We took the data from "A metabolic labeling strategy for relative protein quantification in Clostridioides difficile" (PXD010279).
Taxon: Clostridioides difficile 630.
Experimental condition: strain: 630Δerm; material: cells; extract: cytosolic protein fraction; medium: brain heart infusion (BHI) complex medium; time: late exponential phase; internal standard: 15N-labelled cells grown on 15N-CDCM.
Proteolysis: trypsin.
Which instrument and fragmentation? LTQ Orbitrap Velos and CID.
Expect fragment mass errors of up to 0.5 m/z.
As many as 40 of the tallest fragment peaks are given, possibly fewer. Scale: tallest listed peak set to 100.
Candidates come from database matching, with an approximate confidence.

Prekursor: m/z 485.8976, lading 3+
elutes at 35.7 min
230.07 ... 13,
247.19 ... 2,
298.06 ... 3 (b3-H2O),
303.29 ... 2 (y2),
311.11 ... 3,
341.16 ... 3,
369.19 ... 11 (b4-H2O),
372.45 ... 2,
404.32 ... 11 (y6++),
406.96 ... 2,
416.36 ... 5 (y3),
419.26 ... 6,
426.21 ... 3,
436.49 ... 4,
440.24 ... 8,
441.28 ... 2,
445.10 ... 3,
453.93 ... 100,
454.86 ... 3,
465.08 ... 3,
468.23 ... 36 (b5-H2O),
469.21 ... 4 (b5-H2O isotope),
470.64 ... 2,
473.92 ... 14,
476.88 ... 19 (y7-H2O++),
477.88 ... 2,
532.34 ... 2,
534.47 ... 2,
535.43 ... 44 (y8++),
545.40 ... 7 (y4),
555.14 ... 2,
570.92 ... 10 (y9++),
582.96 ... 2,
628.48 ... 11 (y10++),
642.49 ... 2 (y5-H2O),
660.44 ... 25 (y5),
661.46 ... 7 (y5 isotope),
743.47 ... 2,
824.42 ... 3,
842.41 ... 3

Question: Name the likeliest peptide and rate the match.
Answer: EADAVYM(ox)DELRK
Assignment confidence: 99%

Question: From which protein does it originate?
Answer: GMP synthase [glutamine-hydrolyzing] (guaA, Q18CT8), residues 412 to 423.